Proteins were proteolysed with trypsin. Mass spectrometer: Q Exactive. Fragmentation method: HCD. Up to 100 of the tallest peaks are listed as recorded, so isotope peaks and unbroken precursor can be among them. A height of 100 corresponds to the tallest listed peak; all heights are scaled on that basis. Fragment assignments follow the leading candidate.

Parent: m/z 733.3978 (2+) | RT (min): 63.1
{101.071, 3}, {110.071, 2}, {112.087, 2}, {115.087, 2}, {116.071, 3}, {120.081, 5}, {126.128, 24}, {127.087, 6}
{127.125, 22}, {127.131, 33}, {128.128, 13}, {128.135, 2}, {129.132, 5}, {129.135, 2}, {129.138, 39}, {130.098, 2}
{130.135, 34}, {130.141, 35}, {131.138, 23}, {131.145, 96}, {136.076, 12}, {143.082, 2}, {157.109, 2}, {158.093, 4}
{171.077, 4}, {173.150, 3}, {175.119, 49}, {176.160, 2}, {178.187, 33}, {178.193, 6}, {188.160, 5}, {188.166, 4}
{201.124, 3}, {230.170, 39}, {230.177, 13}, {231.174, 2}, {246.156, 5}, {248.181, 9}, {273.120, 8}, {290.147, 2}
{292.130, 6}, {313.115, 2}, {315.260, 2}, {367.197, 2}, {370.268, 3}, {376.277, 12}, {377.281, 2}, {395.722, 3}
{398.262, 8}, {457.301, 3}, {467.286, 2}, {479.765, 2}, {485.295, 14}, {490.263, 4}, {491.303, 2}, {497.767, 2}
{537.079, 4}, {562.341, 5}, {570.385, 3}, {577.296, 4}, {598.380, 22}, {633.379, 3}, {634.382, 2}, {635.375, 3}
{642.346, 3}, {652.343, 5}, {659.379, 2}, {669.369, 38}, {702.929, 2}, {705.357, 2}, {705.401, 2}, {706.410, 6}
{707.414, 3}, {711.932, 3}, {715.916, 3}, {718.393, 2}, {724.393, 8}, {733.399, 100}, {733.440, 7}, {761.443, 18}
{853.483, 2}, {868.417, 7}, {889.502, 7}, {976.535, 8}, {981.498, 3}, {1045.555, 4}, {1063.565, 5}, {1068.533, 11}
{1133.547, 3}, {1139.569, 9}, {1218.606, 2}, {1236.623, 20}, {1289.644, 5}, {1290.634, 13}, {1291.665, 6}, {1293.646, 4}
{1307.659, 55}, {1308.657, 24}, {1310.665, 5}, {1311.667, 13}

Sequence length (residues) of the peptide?
Length: 11 residues.

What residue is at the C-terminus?
R (arginine).

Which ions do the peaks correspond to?
y1 +R 175.119, y2 +D 290.147, y4 +SI 490.263, y5 +S 577.296, y6 +Q 705.357, y7 +Y 868.417, y8 +L 981.498, y9 +S 1068.533, y10 +A 1139.569, b2 +[TMT6plex]-PA 398.262, b3 +S 485.295, b4 +L 598.380, b5 +Y 761.443, b6 +Q 889.502, b7 +S 976.535, b8 +S 1063.565, b10 +ID 1291.665, y1-H2O 157.109, y1-NH3 158.093, y2-NH3 273.120, b3-H2O 467.286, b8-H2O 1045.555, a2 370.268, a3 457.301, a4 570.385, precursor-H2O++ 724.393, precursor++ 733.399, immonium Q 101.071, immonium R-NH3 112.087, immonium Y 136.076, tag ion 230.170, tag reporter 126.128, tag reporter 127.125, tag reporter 127.131, tag reporter 128.128, tag reporter 128.135, tag reporter 129.132, tag reporter 129.135, tag reporter 129.138, tag reporter 130.135, tag reporter 130.141, tag reporter 131.138, tag reporter 131.145, tag ion isotope 231.174

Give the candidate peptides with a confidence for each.
[TMT6plex]-PASLYQSSIDR (0.99)

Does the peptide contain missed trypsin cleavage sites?
None.